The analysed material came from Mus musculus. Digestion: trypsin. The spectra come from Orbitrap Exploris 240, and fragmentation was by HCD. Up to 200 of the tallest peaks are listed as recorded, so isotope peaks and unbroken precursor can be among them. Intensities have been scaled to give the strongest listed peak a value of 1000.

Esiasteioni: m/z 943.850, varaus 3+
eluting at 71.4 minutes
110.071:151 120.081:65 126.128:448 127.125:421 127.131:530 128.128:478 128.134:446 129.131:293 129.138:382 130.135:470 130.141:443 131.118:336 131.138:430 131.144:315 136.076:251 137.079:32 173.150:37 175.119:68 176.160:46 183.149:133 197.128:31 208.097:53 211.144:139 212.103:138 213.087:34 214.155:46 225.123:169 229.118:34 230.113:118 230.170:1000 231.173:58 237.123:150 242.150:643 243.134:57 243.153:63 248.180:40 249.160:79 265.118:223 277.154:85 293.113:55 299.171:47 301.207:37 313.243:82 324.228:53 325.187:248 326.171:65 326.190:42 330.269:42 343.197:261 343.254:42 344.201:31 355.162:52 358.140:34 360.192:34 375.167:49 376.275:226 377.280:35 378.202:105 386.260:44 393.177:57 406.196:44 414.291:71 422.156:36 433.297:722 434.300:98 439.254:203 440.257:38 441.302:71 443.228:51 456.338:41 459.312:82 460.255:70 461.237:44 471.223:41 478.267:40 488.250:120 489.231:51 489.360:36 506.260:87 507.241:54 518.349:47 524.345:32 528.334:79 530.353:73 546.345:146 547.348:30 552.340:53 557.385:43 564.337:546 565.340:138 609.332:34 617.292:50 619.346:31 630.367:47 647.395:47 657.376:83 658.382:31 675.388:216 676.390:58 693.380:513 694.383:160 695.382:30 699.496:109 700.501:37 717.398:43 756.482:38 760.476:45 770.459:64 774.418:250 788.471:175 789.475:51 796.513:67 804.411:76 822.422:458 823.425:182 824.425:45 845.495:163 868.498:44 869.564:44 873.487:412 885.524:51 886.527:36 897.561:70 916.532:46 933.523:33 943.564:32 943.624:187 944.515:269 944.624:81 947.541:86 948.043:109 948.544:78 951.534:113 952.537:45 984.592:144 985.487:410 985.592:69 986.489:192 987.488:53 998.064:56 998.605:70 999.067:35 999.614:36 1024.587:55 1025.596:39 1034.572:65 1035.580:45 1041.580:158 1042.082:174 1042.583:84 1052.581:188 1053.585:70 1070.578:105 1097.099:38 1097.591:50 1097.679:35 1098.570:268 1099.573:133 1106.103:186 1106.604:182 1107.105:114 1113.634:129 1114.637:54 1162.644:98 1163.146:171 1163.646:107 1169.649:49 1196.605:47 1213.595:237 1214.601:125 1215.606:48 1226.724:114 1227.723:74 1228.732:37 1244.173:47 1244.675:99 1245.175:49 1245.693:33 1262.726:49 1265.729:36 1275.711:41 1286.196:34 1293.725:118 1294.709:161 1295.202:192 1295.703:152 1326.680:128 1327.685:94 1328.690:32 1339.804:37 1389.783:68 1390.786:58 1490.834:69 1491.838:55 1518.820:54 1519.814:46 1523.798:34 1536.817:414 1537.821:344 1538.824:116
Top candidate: IQTYLESTK[TMT6plex]PIIDLYEEMGK[TMT6plex] (confident)
Modified residues: a TMT 6/10/11-plex tag on K9 and a TMT 6/10/11-plex tag on K20 | Formula: C123[13C]8H211N25[15N]2O39S | From protein: UMP-CMP kinase (Cmpk1, Q9DBP5) | Order not shown by the fragments: I1-Q2, P10-I11
Peak annotations: 376.275 (y1), 433.297 (y2), 564.337 (y3), 693.380 (y4), 822.422 (y5), 985.487 (y6), 1098.570 (y7), 1213.595 (y8), 1326.680 (y9), 1536.817 (y11), 947.541 (y12 2+), 998.064 (y13 2+), 1041.580 (y14 2+), 1106.103 (y15 2+), 1162.644 (y16 2+), 1244.173 (y17 2+), 1294.709 (y18 2+), 242.150 (b2), 343.197 (b3), 506.260 (b4), 619.346 (b5), 1293.725 (b9), 804.411 (y5-H2O), 1518.820 (y11-H2O), 1097.099 (y15-H2O 2+), 1286.196 (y18-NH3 2+), 225.123 (b2-NH3), 325.187 (b3-H2O), 326.171 (b3-NH3), 488.250 (b4-H2O), 489.231 (b4-NH3), 1275.711 (b9-H2O), 214.155 (a2), 478.267 (a4), 1265.729 (a9), 183.149 (int PI-CO), 211.144 (int PI), 212.103 (int QT-H2O), 229.118 (int ID), 230.113 (int QT), 237.123 (int TY-CO), 243.134 (int LE), 249.160 (int YL-CO), 265.118 (int TY), 277.154 (int YL), 293.113 (int YE), 324.228 (int PII), 360.192 (int TYL-H2O), 375.167 (int QTY-H2O), 378.202 (int TYL), 393.177 (int QTY), 406.196 (int YLE), 422.156 (int YEE), 439.254 (int PIID), 441.302 (int TK[TMT6plex]-H2O), 459.312 (int TK[TMT6plex]), 507.241 (int TYLE), 528.334 (int STK[TMT6plex]-H2O), 546.345 (int STK[TMT6plex]), 552.340 (int PIIDL), 675.388 (int ESTK[TMT6plex]), 136.076 (Imm-Y), 230.170 (cleaved tag), 126.128 (reporter), 127.125 (reporter), 127.131 (reporter), 128.128 (reporter), 128.134 (reporter), 129.131 (reporter), 129.138 (reporter), 130.135 (reporter), 130.141 (reporter), 131.138 (reporter), 131.144 (reporter), 137.079 (Imm-Y M+1), 231.173 (cleaved tag M+1), 243.153 (b2 M+1), 326.190 (b3-H2O M+1), 344.201 (b3 M+1), 377.280 (y1 M+1), 434.300 (y2 M+1), 440.257 (int PIID M+1), 547.348 (int STK[TMT6plex] M+1), 565.340 (y3 M+1), 676.390 (int ESTK[TMT6plex] M+1), 694.383 (y4 M+1), 695.382 (y4 M+2), 823.425 (y5 M+1), 824.425 (y5 M+2), 948.043 (y12 2+ M+1), 948.544 (y12 2+ M+2), 986.489 (y6 M+1), 987.488 (y6 M+2), 1042.082 (y14 2+ M+1), 1042.583 (y14 2+ M+2), 1097.591 (y15-H2O 2+ M+1), 1099.573 (y7 M+1), 1106.604 (y15 2+ M+1), 1107.105 (y15 2+ M+2), 1163.146 (y16 2+ M+1), 1163.646 (y16 2+ M+2), 1214.601 (y8 M+1), 1215.606 (y8 M+2), 1244.675 (y17 2+ M+1), 1245.175 (y17 2+ M+2), 1295.202 (y18 2+ M+1), 1295.703 (y18 2+ M+2), 1327.685 (y9 M+1), 1328.690 (y9 M+2), 1519.814 (y11-H2O M+1), 1537.821 (y11 M+1), 1538.824 (y11 M+2)